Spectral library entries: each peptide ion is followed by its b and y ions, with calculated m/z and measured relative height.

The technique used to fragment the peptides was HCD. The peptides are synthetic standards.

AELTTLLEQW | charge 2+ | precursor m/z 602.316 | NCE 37
x=201.087 abundance=90 assignment=b_2
x=205.097 abundance=100 assignment=y_1
x=314.171 abundance=37 assignment=b_3
x=333.156 abundance=23 assignment=y_2
x=415.219 abundance=15 assignment=b_4
x=516.266 abundance=13 assignment=b_5
x=629.350 abundance=10 assignment=b_6
x=742.435 abundance=6 assignment=b_7

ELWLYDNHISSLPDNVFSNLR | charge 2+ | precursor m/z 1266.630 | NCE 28
x=175.119 abundance=9 assignment=y_1
x=288.203 abundance=5 assignment=y_2
x=429.213 abundance=16 assignment=b_3
x=489.278 abundance=11 assignment=y_4
x=542.297 abundance=10 assignment=b_4
x=636.346 abundance=15 assignment=y_5
x=705.361 abundance=5 assignment=b_5
x=735.415 abundance=7 assignment=y_6
x=849.458 abundance=26 assignment=y_7
x=856.939 abundance=8 assignment=y_15^2+
x=914.453 abundance=6 assignment=y_16^2+
x=995.984 abundance=9 assignment=y_17^2+
x=1052.526 abundance=15 assignment=y_18^2+
x=1061.537 abundance=100 assignment=y_9
x=1071.489 abundance=26 assignment=b_8
x=1145.566 abundance=13 assignment=y_19^2+
x=1174.621 abundance=14 assignment=y_10
x=1184.573 abundance=34 assignment=b_9
x=1261.654 abundance=15 assignment=y_11
x=1271.605 abundance=8 assignment=b_10
x=1348.686 abundance=71 assignment=y_12
x=1358.638 abundance=7 assignment=b_11
x=1461.770 abundance=19 assignment=y_13
x=1471.722 abundance=23 assignment=b_12
x=1598.828 abundance=9 assignment=y_14
x=1683.801 abundance=6 assignment=b_14
x=1712.871 abundance=10 assignment=y_15

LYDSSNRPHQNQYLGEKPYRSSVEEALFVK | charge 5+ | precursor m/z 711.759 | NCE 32
x=147.113 abundance=100 assignment=y_1
x=197.128 abundance=10 assignment=y_3^2+
x=246.181 abundance=68 assignment=y_2
x=277.155 abundance=56 assignment=b_2
x=392.182 abundance=19 assignment=b_3
x=393.250 abundance=47 assignment=y_3
x=422.235 abundance=7 assignment=y_11^3+
x=479.214 abundance=7 assignment=b_4
x=506.334 abundance=9 assignment=y_4
x=577.371 abundance=10 assignment=y_5
x=599.784 abundance=6 assignment=b_10^2+
x=613.660 abundance=7 assignment=y_16^3+
x=705.709 abundance=12 assignment=y_18^3+
x=714.380 abundance=7 assignment=y_12^2+
x=720.834 abundance=60 assignment=b_12^2+
x=748.395 abundance=12 assignment=y_19^3+
x=762.906 abundance=82 assignment=y_13^2+
x=786.409 abundance=11 assignment=y_20^3+
x=802.366 abundance=31 assignment=b_13^2+
x=816.400 abundance=70 assignment=b_20^3+
x=826.954 abundance=30 assignment=y_14^2+
x=829.096 abundance=10 assignment=y_21^3+
x=887.419 abundance=23 assignment=b_15^2+
x=891.475 abundance=12 assignment=y_15^2+
x=907.444 abundance=13 assignment=b_23^3+
x=919.986 abundance=78 assignment=y_16^2+
x=950.458 abundance=9 assignment=b_24^3+
x=976.528 abundance=52 assignment=y_17^2+
x=1017.151 abundance=16 assignment=b_26^3+
x=1058.060 abundance=21 assignment=y_18^2+
x=1179.110 abundance=12 assignment=y_20^2+

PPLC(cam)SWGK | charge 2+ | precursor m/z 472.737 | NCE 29
x=147.113 abundance=14 assignment=y_1
x=195.113 abundance=3 assignment=b_2
x=204.134 abundance=17 assignment=y_2
x=308.197 abundance=4 assignment=b_3
x=375.684 abundance=1 assignment=y_6^2+
x=390.214 abundance=7 assignment=y_3
x=424.210 abundance=83 assignment=y_7^2+
x=468.228 abundance=4 assignment=b_4
x=477.246 abundance=9 assignment=y_4
x=555.260 abundance=7 assignment=b_5
x=637.276 abundance=30 assignment=y_5
x=741.339 abundance=3 assignment=b_6
x=750.360 abundance=27 assignment=y_6
x=798.360 abundance=7 assignment=b_7
x=847.413 abundance=100 assignment=y_7

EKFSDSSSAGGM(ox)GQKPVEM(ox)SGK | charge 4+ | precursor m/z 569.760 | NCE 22
x=391.172 abundance=4 assignment=b_7^2+
x=427.537 abundance=2 assignment=y_12^3+
x=434.688 abundance=5 assignment=b_8^2+
x=438.202 abundance=1 assignment=y_4
x=446.544 abundance=10 assignment=y_13^3+
x=470.223 abundance=20 assignment=y_14^3+
x=498.717 abundance=3 assignment=b_10^2+
x=499.234 abundance=23 assignment=y_15^3+
x=528.245 abundance=8 assignment=y_16^3+
x=538.774 abundance=6 assignment=y_10^2+
x=557.255 abundance=3 assignment=y_17^3+
x=567.244 abundance=1 assignment=y_5
x=570.598 abundance=36 assignment=b_17^3+
x=607.272 abundance=2 assignment=b_5
x=612.292 abundance=4 assignment=y_11^2+
x=640.802 abundance=14 assignment=y_12^2+
x=669.313 abundance=100 assignment=y_13^2+
x=694.304 abundance=5 assignment=b_6
x=704.832 abundance=46 assignment=y_14^2+
x=748.348 abundance=30 assignment=y_15^2+
x=781.336 abundance=8 assignment=b_7
x=791.864 abundance=5 assignment=y_16^2+
x=868.368 abundance=7 assignment=b_8
x=939.405 abundance=5 assignment=b_9

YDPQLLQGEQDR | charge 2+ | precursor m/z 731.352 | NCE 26
x=175.119 abundance=8 assignment=y_1
x=279.098 abundance=4 assignment=b_2
x=290.146 abundance=1 assignment=y_2
x=504.209 abundance=4 assignment=b_4
x=543.781 abundance=2 assignment=y_9^2+
x=547.247 abundance=1 assignment=y_4
x=592.307 abundance=100 assignment=y_10^2+
x=604.269 abundance=18 assignment=y_5
x=617.293 abundance=9 assignment=b_5
x=649.820 abundance=3 assignment=y_11^2+
x=730.377 abundance=6 assignment=b_6
x=732.327 abundance=26 assignment=y_6
x=845.411 abundance=23 assignment=y_7
x=858.436 abundance=2 assignment=b_7
x=958.495 abundance=18 assignment=y_8
x=1183.607 abundance=6 assignment=y_10

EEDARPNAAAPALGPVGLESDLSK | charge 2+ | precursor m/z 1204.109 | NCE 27
x=347.229 abundance=20 assignment=y_3
x=549.288 abundance=19 assignment=y_5
x=601.258 abundance=13 assignment=b_5
x=678.330 abundance=9 assignment=y_6
x=808.905 abundance=10 assignment=b_17^2+
x=848.436 abundance=14 assignment=y_8
x=954.428 abundance=10 assignment=b_9
x=1017.553 abundance=100 assignment=y_21^2+
x=1025.465 abundance=39 assignment=b_10
x=1044.557 abundance=13 assignment=y_10
x=1075.066 abundance=18 assignment=y_22^2+
x=1101.579 abundance=16 assignment=y_11
x=1193.555 abundance=15 assignment=b_12
x=1306.639 abundance=27 assignment=b_13
x=1363.660 abundance=15 assignment=b_14
x=1382.753 abundance=34 assignment=y_14
x=1453.790 abundance=13 assignment=y_15
x=1559.781 abundance=16 assignment=b_16
x=1858.929 abundance=8 assignment=b_19

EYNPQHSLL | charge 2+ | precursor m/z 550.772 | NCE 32
x=132.102 abundance=40 assignment=y_1
x=245.186 abundance=7 assignment=y_2
x=293.113 abundance=28 assignment=b_2
x=347.698 abundance=29 assignment=y_6^2+
x=404.719 abundance=3 assignment=y_7^2+
x=407.156 abundance=5 assignment=b_3
x=469.277 abundance=59 assignment=y_4
x=597.336 abundance=7 assignment=y_5
x=694.388 abundance=100 assignment=y_6
x=808.431 abundance=30 assignment=y_7
x=856.358 abundance=9 assignment=b_7
x=969.442 abundance=5 assignment=b_8

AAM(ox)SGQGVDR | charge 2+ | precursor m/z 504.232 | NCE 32
x=143.081 abundance=16 assignment=b_2
x=175.119 abundance=21 assignment=y_1
x=290.117 abundance=11 assignment=b_3
x=290.146 abundance=9 assignment=y_2
x=377.149 abundance=4 assignment=b_4
x=389.214 abundance=2 assignment=y_3
x=433.195 abundance=16 assignment=y_8^2+
x=434.170 abundance=1 assignment=b_5
x=446.236 abundance=33 assignment=y_4
x=468.714 abundance=4 assignment=y_9^2+
x=574.294 abundance=12 assignment=y_5
x=631.316 abundance=42 assignment=y_6
x=718.348 abundance=100 assignment=y_7
x=865.383 abundance=17 assignment=y_8
x=936.420 abundance=2 assignment=y_9

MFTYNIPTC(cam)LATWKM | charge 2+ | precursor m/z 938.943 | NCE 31
x=278.153 abundance=16 assignment=y_2
x=279.116 abundance=23 assignment=b_2
x=380.164 abundance=25 assignment=b_3
x=464.233 abundance=8 assignment=y_3
x=554.270 abundance=2 assignment=y_9^2+
x=565.280 abundance=11 assignment=y_4
x=636.317 abundance=9 assignment=y_5
x=657.270 abundance=9 assignment=b_5
x=749.401 abundance=5 assignment=y_6
x=770.354 abundance=16 assignment=b_6
x=909.432 abundance=4 assignment=y_7
x=1010.480 abundance=4 assignment=y_8
x=1107.533 abundance=100 assignment=y_9
x=1220.617 abundance=11 assignment=y_10
x=1334.660 abundance=10 assignment=y_11
x=1497.723 abundance=5 assignment=y_12
x=1598.771 abundance=2 assignment=y_13
x=1599.733 abundance=2 assignment=b_13

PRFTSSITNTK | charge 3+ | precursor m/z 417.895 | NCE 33
x=147.113 abundance=11 assignment=y_1
x=201.118 abundance=6 assignment=b_3^2+
x=248.160 abundance=28 assignment=y_2
x=251.642 abundance=6 assignment=b_4^2+
x=254.161 abundance=21 assignment=b_2
x=288.671 abundance=2 assignment=y_5^2+
x=295.158 abundance=3 assignment=b_5^2+
x=362.203 abundance=18 assignment=y_3
x=401.230 abundance=5 assignment=b_3
x=463.251 abundance=100 assignment=y_4
x=502.277 abundance=19 assignment=b_4
x=576.335 abundance=24 assignment=y_5
x=589.309 abundance=16 assignment=b_5
x=663.367 abundance=18 assignment=y_6
x=676.341 abundance=39 assignment=b_6
x=750.399 abundance=6 assignment=y_7

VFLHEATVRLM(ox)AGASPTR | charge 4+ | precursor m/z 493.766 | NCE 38
x=175.119 abundance=100 assignment=y_1
x=187.113 abundance=38 assignment=y_3^2+
x=230.629 abundance=7 assignment=y_4^2+
x=247.144 abundance=32 assignment=b_2
x=276.167 abundance=38 assignment=y_2
x=373.219 abundance=100 assignment=y_3
x=460.251 abundance=72 assignment=y_4
x=497.287 abundance=8 assignment=b_4
x=504.938 abundance=5 assignment=b_14^3+
x=531.289 abundance=32 assignment=y_5
x=538.279 abundance=71 assignment=y_15^3+
x=538.287 abundance=71 assignment=y_10^2+
x=583.838 abundance=6 assignment=b_10^2+
x=588.310 abundance=41 assignment=y_6
x=638.346 abundance=24 assignment=y_12^2+
x=657.355 abundance=30 assignment=b_11^2+
x=659.347 abundance=43 assignment=y_7
x=673.864 abundance=76 assignment=y_13^2+
x=697.367 abundance=44 assignment=b_6
x=738.385 abundance=81 assignment=y_14^2+
x=798.414 abundance=8 assignment=b_7
x=806.915 abundance=15 assignment=y_15^2+